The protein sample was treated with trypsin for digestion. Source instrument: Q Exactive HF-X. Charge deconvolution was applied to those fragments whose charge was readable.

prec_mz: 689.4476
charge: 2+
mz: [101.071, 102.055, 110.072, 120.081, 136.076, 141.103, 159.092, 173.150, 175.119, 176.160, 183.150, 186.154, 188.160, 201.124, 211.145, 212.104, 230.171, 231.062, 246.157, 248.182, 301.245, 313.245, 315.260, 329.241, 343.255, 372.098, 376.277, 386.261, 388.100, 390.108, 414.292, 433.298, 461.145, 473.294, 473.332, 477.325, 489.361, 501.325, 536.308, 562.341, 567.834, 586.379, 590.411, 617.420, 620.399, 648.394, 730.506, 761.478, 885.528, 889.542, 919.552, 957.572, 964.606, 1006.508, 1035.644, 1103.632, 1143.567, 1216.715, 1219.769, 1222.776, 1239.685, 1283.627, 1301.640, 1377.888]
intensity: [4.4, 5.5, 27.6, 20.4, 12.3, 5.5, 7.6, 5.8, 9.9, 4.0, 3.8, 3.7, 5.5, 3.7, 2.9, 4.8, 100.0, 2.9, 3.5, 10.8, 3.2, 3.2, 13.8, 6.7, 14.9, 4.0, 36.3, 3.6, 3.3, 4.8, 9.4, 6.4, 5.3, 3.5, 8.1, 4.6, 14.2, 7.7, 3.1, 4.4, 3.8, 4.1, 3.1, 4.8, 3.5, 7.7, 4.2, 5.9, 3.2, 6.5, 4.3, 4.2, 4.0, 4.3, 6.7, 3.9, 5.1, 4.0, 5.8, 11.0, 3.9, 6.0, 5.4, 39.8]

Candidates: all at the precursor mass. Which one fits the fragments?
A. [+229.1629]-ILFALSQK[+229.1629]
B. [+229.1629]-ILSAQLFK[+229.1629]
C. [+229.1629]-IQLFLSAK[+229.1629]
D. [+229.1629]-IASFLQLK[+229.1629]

Answer D: [+229.1629]-IASFLQLK[+229.1629]. The b and y ion matches total 3 for A, 3 for B, 3 for C and 12 for D.

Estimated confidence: very strong, 99%
Ion assignments:
376.277 y1
489.361 y2
617.420 y3
730.506 y4
964.606 y6
1035.644 y7
343.255 b1
414.292 b2
501.325 b3
648.394 b4
761.478 b5
889.542 b6
315.260 a1
473.332 a3
620.399 a4
1377.888 precursor
101.071 Q immonium
120.081 F immonium
230.171 intact tag